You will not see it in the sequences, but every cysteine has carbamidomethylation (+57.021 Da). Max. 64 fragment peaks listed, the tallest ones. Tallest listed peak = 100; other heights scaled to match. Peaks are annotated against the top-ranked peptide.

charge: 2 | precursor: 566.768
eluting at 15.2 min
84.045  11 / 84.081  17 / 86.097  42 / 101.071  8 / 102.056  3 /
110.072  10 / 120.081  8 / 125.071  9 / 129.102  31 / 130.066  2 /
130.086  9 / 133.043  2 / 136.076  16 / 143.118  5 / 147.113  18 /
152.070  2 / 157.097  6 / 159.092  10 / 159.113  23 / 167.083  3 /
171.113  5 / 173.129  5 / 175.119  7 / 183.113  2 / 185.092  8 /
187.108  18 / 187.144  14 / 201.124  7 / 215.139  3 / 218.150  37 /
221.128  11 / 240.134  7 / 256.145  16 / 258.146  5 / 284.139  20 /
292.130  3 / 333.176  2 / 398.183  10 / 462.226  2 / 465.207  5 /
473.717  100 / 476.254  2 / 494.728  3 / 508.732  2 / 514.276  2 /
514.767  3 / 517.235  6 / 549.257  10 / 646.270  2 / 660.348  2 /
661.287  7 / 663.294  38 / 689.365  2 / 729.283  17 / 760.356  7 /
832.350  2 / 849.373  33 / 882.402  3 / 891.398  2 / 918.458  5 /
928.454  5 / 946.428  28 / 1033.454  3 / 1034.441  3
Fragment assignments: 147.113 y1 | 218.150 y2 | 333.176 y3 | 549.257 y5 | 663.294 y6 | 849.373 y7 | 946.428 y8 | 473.717 y8^2+ | 1033.454 y9 | 517.235 y9^2+ | 187.108 b2 | 129.102 y1-H2O | 130.086 y1-NH3 | 201.124 y2-NH3 | 646.270 y6-NH3 | 832.350 y7-NH3 | 465.207 y8-NH3^2+ | 159.113 a2 | 157.097 internal-SP-CO | 167.083 internal-SP-H2O | 185.092 internal-SP | 256.145 internal-PW-CO | 284.139 internal-PW | 398.183 internal-PWN | 729.283 internal-PWNSED | 84.045 immonium E-H2O | 84.081 immonium K-NH3 | 102.056 immonium E | 159.092 immonium W
Suggested sequence: VSPWNSEDAK, 0.99
PTMs: none
Elemental formula: C49H73N13O18
Calculated mass: 1131.5197 Da
Bonds covered: 8 of 9
Protein: Pyruvate dehydrogenase E1 component subunit beta, mitochondrial (PDHB, P11177)
Organism: Homo sapiens

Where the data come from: The biological source of the sample is Homo sapiens. Sample conditions: run type: fraction series; strain: MHCC97H; material: cells; health: hepatocellular carcinoma; method: Q Exactive, data-dependent LC-MS/MS; fraction: fraction 22. Fragmentation was done with HCD.